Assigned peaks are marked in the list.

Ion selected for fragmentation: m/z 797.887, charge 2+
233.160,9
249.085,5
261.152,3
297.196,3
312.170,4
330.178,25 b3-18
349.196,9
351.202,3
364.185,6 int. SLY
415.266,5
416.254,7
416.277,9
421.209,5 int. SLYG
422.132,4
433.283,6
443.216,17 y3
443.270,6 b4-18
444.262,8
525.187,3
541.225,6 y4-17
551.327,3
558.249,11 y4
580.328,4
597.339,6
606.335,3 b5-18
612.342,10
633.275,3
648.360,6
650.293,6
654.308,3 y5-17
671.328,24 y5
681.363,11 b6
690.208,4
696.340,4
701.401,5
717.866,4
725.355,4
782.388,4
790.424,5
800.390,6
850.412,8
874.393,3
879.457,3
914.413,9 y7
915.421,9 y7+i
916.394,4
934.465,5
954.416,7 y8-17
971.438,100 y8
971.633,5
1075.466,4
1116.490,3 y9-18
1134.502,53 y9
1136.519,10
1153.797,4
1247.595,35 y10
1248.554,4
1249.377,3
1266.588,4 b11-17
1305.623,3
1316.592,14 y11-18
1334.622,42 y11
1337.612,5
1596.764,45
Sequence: FLSLYGDQIDMHR
Confidence: 99%
Competing matches: none
PTMs: none
Monoisotopic mass: 1593.7610 Da
Backbone bonds with an ion: 8 of 12
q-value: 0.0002
From protein: Isochorismatase domain-containing protein 1 (ISOC1, Q96CN7)
Order taken from the database: F1-L2, D7-Q8, M11-R13

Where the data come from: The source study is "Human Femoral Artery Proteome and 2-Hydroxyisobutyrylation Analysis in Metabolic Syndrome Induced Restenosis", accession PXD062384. Source organism: Homo sapiens. For digestion, trypsin was used. The measurements were made on timsTOF Pro. Fragment peaks have been charge-reduced to 1+ wherever their charge could be determined.